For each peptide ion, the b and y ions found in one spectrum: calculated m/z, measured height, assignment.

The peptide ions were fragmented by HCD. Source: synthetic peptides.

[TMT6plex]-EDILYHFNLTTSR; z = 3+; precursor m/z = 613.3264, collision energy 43
175.119  25 <y1>
262.151  5 <y2>
359.213  7 <b1>
363.199  5 <y3>
464.246  10 <y4>
474.240  100 <b2>
488.254  4 <y8++>
500.769  6 <b6++>
577.330  10 <y5>
587.324  73 <b3>
631.324  3 <b8++>
691.373  26 <y6>
700.408  67 <b4>
838.442  29 <y7>
863.471  24 <b5>
975.501  7 <y8>
1138.564  2 <y9>

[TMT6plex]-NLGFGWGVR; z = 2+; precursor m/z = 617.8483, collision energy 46
175.119  100 <y1>
274.187  6 <y2>
331.209  11 <y3>
344.213  85 <b1>
457.297  27 <b2>
514.319  62 <b3>
517.288  9 <y4>
574.310  10 <y5>
661.387  30 <b4>
718.409  48 <b5>
721.378  6 <y6>
778.399  13 <y7>
891.484  9 <y8>
904.488  4 <b6>
961.509  7 <b7>

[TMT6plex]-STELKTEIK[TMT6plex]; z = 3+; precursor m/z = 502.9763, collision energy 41
317.202  9 <b1>
376.276  82 <y1>
418.250  17 <b2>
424.276  2 <y5++>
445.263  9 <b6++>
489.360  54 <y2>
547.292  100 <b3>
618.402  33 <y3>
660.377  34 <b4>
719.450  44 <y4>
788.472  11 <b5>
847.545  4 <y5>

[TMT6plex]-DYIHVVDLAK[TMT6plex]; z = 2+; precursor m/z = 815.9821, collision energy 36
345.197  45 <b1>
376.276  83 <y1>
447.313  30 <y2>
508.260  72 <b2>
560.397  69 <y3>
621.345  75 <b3>
675.424  49 <y4>
758.403  100 <b4>
774.492  78 <y5>
857.472  32 <b5>
873.561  51 <y6>
1010.620  82 <y7>
1071.567  51 <b7>

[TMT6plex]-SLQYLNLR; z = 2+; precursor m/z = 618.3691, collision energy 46
175.119  58 <y1>
288.203  12 <y2>
317.202  40 <b1>
402.246  5 <y3>
430.286  46 <b2>
515.330  7 <y4>
558.345  100 <b3>
678.393  6 <y5>
721.408  37 <b4>
834.492  6 <b5>
919.536  5 <y7>
948.535  5 <b6>

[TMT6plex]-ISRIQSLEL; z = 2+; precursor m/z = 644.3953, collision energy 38
132.102  15 <y1>
261.145  9 <y2>
343.254  22 <b1>
350.239  6 <b4++>
374.229  2 <y3>
414.269  21 <b5++>
430.286  6 <b2>
457.785  39 <b6++>
461.261  1 <y4>
514.327  33 <b7++>
578.848  100 <b8++>
586.387  6 <b3>
589.319  1 <y5>
699.471  5 <b4>
827.530  3 <b5>
858.504  2 <y7>
914.562  5 <b6>
945.536  15 <y8>
1027.646  4 <b7>
1156.689  3 <b8>